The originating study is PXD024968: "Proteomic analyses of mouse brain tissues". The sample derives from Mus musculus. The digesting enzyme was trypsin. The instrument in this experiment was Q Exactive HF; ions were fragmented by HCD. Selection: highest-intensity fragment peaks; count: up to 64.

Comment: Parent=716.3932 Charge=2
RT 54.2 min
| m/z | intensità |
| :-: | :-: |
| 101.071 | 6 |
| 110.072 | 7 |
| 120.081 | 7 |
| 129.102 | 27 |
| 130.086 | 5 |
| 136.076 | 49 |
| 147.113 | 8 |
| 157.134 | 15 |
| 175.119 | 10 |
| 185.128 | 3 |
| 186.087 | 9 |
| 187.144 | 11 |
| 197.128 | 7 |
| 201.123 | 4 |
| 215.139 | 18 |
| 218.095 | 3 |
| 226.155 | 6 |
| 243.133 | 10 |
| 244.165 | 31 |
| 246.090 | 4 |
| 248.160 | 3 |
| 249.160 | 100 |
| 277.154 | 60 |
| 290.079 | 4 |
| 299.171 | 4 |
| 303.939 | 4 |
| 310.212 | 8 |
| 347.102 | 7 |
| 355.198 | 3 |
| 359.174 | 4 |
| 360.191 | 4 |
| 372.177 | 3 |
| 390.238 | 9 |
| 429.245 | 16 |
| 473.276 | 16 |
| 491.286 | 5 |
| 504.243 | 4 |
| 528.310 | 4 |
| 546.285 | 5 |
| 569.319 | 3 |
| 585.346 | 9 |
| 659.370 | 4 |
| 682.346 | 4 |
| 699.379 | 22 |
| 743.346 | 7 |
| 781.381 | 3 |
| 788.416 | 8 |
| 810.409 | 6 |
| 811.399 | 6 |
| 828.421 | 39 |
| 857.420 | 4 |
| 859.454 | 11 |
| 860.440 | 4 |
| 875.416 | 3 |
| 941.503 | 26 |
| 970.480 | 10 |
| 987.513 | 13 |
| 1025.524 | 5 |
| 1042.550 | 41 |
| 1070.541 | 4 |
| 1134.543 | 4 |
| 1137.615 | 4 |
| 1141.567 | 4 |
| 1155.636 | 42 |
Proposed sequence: YILTIENGVGQPK - 0.99
PTMs: none
Molecular formula: C65H106N16O20
Theoretical neutral mass: 1430.7769 Da
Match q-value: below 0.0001
Protein: Titin (Ttn, A2ASS6)
Residues: 29131-29143
Precursor neutral mass: 1430.772 Da
Fragment ions:
ion	m/z
imm. Q	101.071
y1-18	129.102
y1-17	130.086
imm. Y	136.076
y1	147.113
int(GQ)	186.087
int(LT-28)	187.144
int(LT-18)	197.128
int(LT)	215.139
y2-18	226.155
int(IE)	243.133
y2	244.165
a2	249.160
b2	277.154
y3-17	355.198
b3	390.238
y4	429.245
b4-18	473.276
b4	491.286
y5	528.310
y11-18^2	569.319
y7-17	682.346
y7	699.379
y8-18	810.409
y8-17	811.399
y8	828.421
y9	941.503
y10-17	1025.524
y10	1042.550
y11-18	1137.615
y11	1155.636